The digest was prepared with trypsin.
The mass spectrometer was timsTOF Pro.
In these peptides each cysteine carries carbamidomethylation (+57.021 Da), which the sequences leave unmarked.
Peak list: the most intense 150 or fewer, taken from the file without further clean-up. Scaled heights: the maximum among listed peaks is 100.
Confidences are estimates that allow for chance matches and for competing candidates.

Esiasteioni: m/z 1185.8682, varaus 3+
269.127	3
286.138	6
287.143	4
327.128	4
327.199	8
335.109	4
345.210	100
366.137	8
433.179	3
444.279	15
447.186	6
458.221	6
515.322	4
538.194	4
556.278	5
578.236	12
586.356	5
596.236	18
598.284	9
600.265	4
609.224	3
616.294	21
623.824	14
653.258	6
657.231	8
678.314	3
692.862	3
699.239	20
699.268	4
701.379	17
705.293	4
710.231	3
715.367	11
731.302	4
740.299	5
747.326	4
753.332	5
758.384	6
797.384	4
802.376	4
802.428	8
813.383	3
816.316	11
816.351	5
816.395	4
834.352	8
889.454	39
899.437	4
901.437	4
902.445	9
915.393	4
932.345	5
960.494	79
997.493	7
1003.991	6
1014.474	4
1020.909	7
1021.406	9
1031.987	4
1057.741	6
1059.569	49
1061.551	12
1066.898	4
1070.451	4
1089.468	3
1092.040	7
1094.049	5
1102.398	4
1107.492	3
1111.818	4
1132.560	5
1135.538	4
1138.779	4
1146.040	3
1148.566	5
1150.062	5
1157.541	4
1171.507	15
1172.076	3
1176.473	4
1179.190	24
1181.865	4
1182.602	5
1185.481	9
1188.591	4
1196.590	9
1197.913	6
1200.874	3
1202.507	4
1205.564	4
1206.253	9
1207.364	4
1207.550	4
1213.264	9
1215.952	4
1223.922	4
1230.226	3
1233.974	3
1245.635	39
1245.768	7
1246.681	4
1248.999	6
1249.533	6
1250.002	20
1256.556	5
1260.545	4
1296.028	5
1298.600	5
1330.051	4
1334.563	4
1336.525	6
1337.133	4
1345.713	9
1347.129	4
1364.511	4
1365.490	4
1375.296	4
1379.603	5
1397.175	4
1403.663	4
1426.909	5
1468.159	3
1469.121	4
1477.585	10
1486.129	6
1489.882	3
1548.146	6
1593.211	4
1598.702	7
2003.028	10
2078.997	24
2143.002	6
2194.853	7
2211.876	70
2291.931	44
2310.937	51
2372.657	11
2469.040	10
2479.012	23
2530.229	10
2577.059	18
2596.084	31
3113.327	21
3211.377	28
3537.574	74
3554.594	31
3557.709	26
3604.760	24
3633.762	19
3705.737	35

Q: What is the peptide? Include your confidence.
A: GIDM[Oxidation]YGYDGNDFLSFDDVNGVWVASTDAAVPTK
Estimated confidence: almost certain, 99%

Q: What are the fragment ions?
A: b3 at 286.138; y3-H2O at 327.199; y3 at 345.210; b4 at 433.179; y4 at 444.279; y5 at 515.322; y6 at 586.356; b5 at 596.236; b6 at 653.258; y14-NH3++ at 692.862; y7 at 701.379; y15++ at 758.384; y8 at 802.428; b7 at 816.316; y9 at 889.454; y10 at 960.494; y11 at 1059.569; b10 at 1102.398; y12 at 1245.635; b12 at 1364.511; b13 at 1477.585; y20 at 2078.997; b20-NH3 at 2194.853; b20 at 2211.876; b21 at 2310.937; b22-H2O at 2479.012; b23 at 2596.084; b30 at 3211.377

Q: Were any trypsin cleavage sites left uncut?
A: It has none.

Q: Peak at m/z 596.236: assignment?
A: It is b5 at m/z 596.236: the first 5 residues (GIDMY), charge 1+.

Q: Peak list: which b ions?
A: b3, b4, b5, b6, b7, b10, b12, b13, b20, b21, b23 and b30.

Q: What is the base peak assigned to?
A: The ion y3 gives the peak at m/z 345.210; it corresponds to the last 3 residues (PTK), charge 1+.